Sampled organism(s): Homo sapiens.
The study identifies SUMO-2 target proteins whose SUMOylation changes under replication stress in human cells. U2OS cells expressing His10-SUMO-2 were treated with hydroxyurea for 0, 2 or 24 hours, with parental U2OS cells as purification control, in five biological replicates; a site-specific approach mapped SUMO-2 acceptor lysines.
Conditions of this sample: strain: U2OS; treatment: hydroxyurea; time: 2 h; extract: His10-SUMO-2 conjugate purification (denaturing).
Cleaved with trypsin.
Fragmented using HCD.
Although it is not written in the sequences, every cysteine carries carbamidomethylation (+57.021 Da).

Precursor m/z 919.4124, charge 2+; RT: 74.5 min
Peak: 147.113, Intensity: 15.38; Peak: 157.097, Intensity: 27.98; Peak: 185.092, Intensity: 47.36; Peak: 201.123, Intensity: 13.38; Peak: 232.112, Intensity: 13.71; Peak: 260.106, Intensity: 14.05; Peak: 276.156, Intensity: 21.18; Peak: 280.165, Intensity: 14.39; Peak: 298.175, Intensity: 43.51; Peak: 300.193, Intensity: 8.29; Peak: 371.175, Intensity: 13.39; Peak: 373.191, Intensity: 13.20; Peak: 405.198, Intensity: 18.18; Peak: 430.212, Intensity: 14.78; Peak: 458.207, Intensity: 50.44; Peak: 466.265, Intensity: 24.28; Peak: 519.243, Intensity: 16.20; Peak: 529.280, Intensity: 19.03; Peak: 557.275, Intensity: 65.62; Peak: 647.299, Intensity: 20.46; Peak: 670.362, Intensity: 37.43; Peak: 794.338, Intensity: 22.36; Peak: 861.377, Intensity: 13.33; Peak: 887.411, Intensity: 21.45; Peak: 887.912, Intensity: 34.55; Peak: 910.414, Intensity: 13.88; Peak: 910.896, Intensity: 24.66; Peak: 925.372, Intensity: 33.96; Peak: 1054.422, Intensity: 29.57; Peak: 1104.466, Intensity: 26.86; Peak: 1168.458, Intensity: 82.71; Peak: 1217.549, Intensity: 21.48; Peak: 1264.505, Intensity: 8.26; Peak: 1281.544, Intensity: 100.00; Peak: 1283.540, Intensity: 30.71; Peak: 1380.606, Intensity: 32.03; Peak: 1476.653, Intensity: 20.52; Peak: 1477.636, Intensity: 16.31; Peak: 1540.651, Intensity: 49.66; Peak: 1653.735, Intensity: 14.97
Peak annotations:
147.113: y1
157.097: a2
185.092: b2
232.112: CV-CO internal
260.106: CV internal
276.156: y2
280.165: b3-H2O
298.175: b3
371.175: PIC internal
373.191: ICV internal
405.198: y3
430.212: a4
458.207: b4
519.243: y4
529.280: a5
557.275: b5
647.299: y5
670.362: b6
794.338: y6
861.377: y7-CH4SO
887.411: parent-CH4SO²⁺
887.912: parent-CH4SO²⁺ M+1
910.414: parent-H2O²⁺
910.896: parent-NH3²⁺
925.372: y7
1054.422: y8
1104.466: y9-CH4SO
1168.458: y9
1217.549: y10-CH4SO
1264.505: y10-NH3
1281.544: y10
1380.606: y11
1476.653: y12-CH4SO
1540.651: y12
1653.735: y13
Suggested sequence: SPICVLNEMM(+15.99)QNEEK 0.95
Mods: oxidation on M10
Elemental formula: C74H124N20O28S3
Error: +2.5 ppm
Bonds covered: 13 of 14
Species: Homo sapiens
Order taken from the database: S1-P2